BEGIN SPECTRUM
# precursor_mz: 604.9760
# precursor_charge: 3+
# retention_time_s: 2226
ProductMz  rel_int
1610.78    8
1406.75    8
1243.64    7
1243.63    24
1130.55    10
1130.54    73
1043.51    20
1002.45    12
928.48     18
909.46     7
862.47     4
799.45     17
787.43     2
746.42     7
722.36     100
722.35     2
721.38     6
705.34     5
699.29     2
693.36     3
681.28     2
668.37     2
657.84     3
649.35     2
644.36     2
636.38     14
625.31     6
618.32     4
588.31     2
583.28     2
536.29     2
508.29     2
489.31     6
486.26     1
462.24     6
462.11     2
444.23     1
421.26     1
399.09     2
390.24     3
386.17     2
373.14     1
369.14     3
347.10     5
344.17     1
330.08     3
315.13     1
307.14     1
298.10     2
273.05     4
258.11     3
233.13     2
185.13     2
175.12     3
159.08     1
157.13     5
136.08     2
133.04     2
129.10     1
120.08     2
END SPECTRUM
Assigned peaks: {"390.24": "y3 +SRK", "489.31": "y4 +V", "636.38": "y5 +F", "799.45": "y6 +Y", "1043.51": "y8 +DE", "1130.55": "y9 +S", "1243.63": "y10 +L", "657.84": "y11++ +A", "693.36": "y12++ +A", "185.13": "b2 +AL", "129.10": "y1-H2O", "1610.78": "y14-H2O", "157.13": "a2", "258.11": "int. DAA", "315.13": "int. QDA", "386.17": "int. QDAA", "120.08": "immonium F", "136.08": "immonium Y"}
First choice: ALQDAALSDEYFVSRK
Match confidence: 99%
Lower-ranked matches: nothing close
Modifications: none
Elemental formula: C80H125N21O27
Calculated monoisotopic mass: 1811.9054 Da
Bond coverage: 10 of 15
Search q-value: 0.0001
Protein: Citrate synthase (CHLRE_03g149100v5, A0A2K3DVJ7)
Position in protein: 382-397
Protein's organism: Chlamydomonas reinhardtii
Observed mass: 1811.906 Da
Stretches of unproven order: A1-L2, Q3-D4, D9-E10, S14-K16

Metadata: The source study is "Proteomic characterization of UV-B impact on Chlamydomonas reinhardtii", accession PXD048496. Origin (species): Chlamydomonas reinhardtii. Recorded for this sample: material: cells, membrane-enriched pellet; treatment: control (UV-B blocked); time: 16 h; medium: High Salt Medium. Protein cleavage by trypsin. The experiment used Q Exactive HF as its mass spectrometer.